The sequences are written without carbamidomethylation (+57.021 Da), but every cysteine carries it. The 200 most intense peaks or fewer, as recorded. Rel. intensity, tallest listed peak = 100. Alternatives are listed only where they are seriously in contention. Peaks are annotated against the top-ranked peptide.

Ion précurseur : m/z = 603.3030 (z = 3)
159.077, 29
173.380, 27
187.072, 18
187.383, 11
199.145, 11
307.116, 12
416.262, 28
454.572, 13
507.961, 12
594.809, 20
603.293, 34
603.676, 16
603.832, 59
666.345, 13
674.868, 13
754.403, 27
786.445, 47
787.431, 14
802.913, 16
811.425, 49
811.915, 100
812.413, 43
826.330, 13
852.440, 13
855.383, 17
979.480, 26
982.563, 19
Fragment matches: 159.077 (a2), 187.072 (b2), 416.262 (y4), 666.345 (y12-NH3²⁺), 674.868 (y12²⁺), 786.445 (y7), 802.913 (y15-NH3²⁺), 811.425 (y15²⁺), 826.330 (b8), 982.563 (y9)
Peptide candidates:
- GEDGTTHQPVEQLAGLR, probability 90%
PTMs: none
Molecular formula: C75H122N24O28
Error: +0.6 ppm
Protein match: Transketolase (tkt1, A0A0D8FXP6)
Protein positions: 471-487
Taxon: Ferrimicrobium acidiphilum
Neutral mass: 1806.887 Da
Peptide ends: one end was not made by the enzyme

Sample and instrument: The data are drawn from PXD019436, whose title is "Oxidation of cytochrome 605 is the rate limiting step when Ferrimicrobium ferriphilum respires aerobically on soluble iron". Source species: Ferrimicrobium acidiphilum DSM 19497. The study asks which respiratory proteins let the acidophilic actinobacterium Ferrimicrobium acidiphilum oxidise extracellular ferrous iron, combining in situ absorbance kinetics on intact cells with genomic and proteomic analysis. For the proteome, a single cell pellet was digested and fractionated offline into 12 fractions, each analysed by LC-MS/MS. Conditions of this sample: strain: DSM 19497; material: cells. Digestion enzyme: trypsin. The fragmentation method was HCD, and the measurements were made on Orbitrap Fusion.